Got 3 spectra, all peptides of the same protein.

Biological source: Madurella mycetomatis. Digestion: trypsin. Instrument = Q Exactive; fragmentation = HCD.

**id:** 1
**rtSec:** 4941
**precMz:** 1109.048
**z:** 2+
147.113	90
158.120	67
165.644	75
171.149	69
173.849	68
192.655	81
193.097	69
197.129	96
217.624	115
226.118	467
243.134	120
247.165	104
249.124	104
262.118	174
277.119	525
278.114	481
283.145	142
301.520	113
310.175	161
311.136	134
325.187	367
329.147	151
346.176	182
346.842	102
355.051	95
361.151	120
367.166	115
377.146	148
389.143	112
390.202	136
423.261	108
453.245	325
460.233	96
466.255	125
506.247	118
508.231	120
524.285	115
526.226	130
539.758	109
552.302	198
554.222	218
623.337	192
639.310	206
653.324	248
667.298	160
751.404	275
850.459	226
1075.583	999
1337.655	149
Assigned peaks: 147.113 [y1], 278.114 [b3], 310.175 [y2], 311.136 [int QAE-H2O], 325.187 [int PQV], 329.147 [int QAE], 377.146 [int NFD], 390.202 [int FEL], 423.261 [y3], 453.245 [int PQVQ], 524.285 [int PQVQA], 526.226 [a5], 552.302 [y4], 554.222 [b5], 623.337 [y5], 639.310 [a6], 653.324 [int PQVQAE], 667.298 [b6], 751.404 [y6], 850.459 [y7], 1075.583 [y9], 1337.655 [y11]
Top hit: GGYFELVNFDPQVQAEIYK (99%)

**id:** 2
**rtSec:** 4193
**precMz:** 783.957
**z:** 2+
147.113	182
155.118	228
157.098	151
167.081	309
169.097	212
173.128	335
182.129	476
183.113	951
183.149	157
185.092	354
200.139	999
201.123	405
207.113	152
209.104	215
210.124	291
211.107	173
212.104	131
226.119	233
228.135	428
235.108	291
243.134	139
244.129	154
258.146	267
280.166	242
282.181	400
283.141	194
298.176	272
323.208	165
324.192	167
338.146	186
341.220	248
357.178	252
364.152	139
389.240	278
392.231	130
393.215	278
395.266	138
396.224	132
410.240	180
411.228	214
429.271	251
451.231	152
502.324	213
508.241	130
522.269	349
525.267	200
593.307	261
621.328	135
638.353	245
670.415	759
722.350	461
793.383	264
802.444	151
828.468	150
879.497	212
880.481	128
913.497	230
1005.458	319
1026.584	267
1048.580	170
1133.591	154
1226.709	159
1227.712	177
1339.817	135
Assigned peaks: 147.113 [y1], 200.139 [a2], 210.124 [b2-H2O], 211.107 [b2-NH3], 228.135 [b2], 258.146 [y2-H2O], 282.181 [int PAL], 283.141 [int NPA], 323.208 [b3-H2O], 324.192 [b3-NH3], 341.220 [b3], 357.178 [int LEN], 389.240 [y3], 395.266 [int PALL], 396.224 [int NPAL], 410.240 [b4-H2O], 411.228 [b4-NH3], 502.324 [y4], 670.415 [y6], 879.497 [b8-H2O], 880.481 [b8-NH3], 913.497 [y8], 1026.584 [y9], 1226.709 [y11], 1227.712 [y11 M+1]
Top hit: QVLSILENPALLEK (99%)

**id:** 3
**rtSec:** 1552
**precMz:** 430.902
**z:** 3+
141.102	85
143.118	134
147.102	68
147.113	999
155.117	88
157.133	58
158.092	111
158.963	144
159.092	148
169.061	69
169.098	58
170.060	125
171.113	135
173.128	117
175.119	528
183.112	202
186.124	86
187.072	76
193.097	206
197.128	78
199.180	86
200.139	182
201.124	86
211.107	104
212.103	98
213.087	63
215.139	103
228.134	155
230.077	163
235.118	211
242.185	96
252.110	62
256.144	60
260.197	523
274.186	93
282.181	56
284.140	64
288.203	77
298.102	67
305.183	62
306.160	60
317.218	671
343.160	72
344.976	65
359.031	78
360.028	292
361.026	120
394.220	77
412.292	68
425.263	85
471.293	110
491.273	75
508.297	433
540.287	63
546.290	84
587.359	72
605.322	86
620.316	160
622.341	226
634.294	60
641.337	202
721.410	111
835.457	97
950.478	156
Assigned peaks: 158.092 [y1-NH3], 175.119 [y1], 200.139 [a2], 211.107 [b2-NH3], 228.134 [b2], 274.186 [y2], 343.160 [int NID], 394.220 [y3-NH3], 491.273 [y4-NH3], 508.297 [y4], 622.341 [y5], 721.410 [y6], 835.457 [y7], 950.478 [y8]
Top hit: LNIDNVNPHVR (99%)

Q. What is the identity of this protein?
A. Glutamate pyruvate transaminase (MMYC01_200025, A0A150ASR7).

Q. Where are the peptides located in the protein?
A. LNIDNVNPHVR (9-19), QVLSILENPALLEK (73-86), GGYFELVNFDPQVQAEIYK (316-334).

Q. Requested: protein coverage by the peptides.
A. Coverage: 44 of 485 residues, 9%.